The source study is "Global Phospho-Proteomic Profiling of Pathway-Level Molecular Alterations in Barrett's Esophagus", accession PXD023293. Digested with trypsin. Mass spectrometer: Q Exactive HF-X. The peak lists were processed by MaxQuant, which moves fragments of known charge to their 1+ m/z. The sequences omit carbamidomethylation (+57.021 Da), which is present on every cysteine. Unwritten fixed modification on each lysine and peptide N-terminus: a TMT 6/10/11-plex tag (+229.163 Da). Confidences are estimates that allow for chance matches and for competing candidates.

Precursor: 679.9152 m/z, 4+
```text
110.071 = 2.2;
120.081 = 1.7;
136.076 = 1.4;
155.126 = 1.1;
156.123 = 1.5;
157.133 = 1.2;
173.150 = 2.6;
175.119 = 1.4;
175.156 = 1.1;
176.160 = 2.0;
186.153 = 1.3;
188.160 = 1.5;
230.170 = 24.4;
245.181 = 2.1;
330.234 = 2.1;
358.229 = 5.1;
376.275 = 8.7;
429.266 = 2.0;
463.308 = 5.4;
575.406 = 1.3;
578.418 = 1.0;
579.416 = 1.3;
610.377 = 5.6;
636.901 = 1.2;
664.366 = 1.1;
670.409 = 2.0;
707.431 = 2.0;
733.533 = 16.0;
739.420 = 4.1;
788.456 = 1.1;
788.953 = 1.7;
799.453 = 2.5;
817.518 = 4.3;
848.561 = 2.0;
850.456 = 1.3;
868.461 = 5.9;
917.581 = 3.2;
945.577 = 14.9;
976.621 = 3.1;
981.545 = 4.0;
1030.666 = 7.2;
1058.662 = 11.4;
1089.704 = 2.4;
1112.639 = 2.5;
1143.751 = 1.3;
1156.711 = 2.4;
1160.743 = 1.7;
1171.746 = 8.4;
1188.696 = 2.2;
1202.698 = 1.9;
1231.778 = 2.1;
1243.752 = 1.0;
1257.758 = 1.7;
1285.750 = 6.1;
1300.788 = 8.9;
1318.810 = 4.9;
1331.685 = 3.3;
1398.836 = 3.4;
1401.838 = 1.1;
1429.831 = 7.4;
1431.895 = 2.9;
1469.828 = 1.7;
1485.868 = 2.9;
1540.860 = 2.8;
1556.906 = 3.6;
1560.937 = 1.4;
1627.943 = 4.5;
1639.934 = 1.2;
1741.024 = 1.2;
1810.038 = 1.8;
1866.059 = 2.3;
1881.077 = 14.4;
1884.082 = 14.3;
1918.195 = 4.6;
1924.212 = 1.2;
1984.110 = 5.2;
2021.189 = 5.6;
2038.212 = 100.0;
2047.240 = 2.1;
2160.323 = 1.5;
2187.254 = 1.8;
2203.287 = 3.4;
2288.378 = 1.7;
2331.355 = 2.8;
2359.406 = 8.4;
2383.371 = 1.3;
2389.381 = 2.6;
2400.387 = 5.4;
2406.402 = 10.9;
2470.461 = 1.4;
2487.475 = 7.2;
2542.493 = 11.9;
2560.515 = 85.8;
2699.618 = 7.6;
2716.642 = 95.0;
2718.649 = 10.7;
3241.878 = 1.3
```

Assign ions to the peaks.
cleaved tag 230.170, y2+++ 245.181, a1 330.234, b1 358.229, y1 376.275, b2 429.266, b4 670.409, y2 733.533, b5 799.453, y3 848.561, y4 976.621, y5 1089.704, b6 1156.711, y6 1160.743, y7 1231.778, a7 1257.758, b7 1285.750, y8-H2O 1300.788, y8 1318.810, b8 1398.836, y9 1431.895, b9 1485.868, b10 1556.906, y10 1560.937, b11 1627.943, b12 1741.024, y11 1918.195, b14 1984.110, y12 2047.240, y13 2160.323, y14 2288.378, y15 2359.406, p 2716.642

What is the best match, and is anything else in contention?
#1 QAQLEKELSAALQDKK (prob. 99%)

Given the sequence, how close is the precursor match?
The mass error is +0.4 ppm, as the calculated m/z is 679.9149.

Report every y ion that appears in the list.
y1, y2, y3, y4, y5, y6, y7, y8, y9, y10, y11, y12, y13, y14 and y15.

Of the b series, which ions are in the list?
b1, b2, b4, b5, b6, b7, b8, b9, b10, b11, b12 and b14.

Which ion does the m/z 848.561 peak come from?
m/z 848.561 represents y3, namely the last 3 residues (DKK), charge 1+.